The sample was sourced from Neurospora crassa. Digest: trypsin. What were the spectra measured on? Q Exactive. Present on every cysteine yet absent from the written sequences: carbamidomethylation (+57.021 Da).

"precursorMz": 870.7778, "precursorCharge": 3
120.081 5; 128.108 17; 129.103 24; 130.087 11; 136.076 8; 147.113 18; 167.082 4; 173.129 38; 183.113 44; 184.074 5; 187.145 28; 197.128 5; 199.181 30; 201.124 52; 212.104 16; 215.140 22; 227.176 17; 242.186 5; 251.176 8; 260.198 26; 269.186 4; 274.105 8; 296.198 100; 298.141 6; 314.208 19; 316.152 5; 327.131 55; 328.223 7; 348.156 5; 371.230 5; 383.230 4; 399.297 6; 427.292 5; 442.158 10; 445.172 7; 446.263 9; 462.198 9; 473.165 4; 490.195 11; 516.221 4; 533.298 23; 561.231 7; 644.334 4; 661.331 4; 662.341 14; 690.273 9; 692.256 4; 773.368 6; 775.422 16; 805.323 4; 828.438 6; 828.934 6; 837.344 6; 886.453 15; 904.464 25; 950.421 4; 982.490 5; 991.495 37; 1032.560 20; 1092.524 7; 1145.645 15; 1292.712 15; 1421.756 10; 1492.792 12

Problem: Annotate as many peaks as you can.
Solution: 147.113 (y1 +K), 260.198 (y2 +I), 446.263 (y4 +GE), 533.298 (y5 +S), 662.341 (y6 +E), 775.422 (y7 +L), 904.464 (y8 +E), 1032.560 (y9 +K), 1145.645 (y10 +L), 1292.712 (y11 +F), 1421.756 (y12 +E), 1492.792 (y13 +A), 828.438 (y14++ +Y), 991.495 (y17++ +PND), 1092.524 (y19++ +SD), 201.124 (b2 +VT), 314.208 (b3 +I), 427.292 (b4 +L), 129.103 (y1-H2O), 130.087 (y1-NH3), 242.186 (y2-H2O), 371.230 (y3-H2O), 886.453 (y8-H2O), 982.490 (y17-H2O++), 183.113 (b2-H2O), 296.198 (b3-H2O), 173.129 (a2), 399.297 (a4), 187.145 (int(TI-CO)), 197.128 (int(TI-H2O)), 199.181 (int(IL-CO)), 212.104 (int(PN)), 215.140 (int(TI)), 227.176 (int(IL)), 274.105 (int(ESG)), 298.141 (int(LSD-H2O)), 316.152 (int(LSD)), 327.131 (int(DPN)), 328.223 (int(TIL)), 348.156 (int(AEF)), 442.158 (int(DPND)), 490.195 (int(PNDY)), 561.231 (int(PNDYA)), 690.273 (int(PNDYAE)), 120.081 (Imm-F), 136.076 (Imm-Y), 828.934 (y14++ 13C)

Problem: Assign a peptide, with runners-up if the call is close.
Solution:
- VTILSDPNDYAEFLKELESGEIK [confident]

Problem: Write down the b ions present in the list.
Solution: b2, b3 and b4.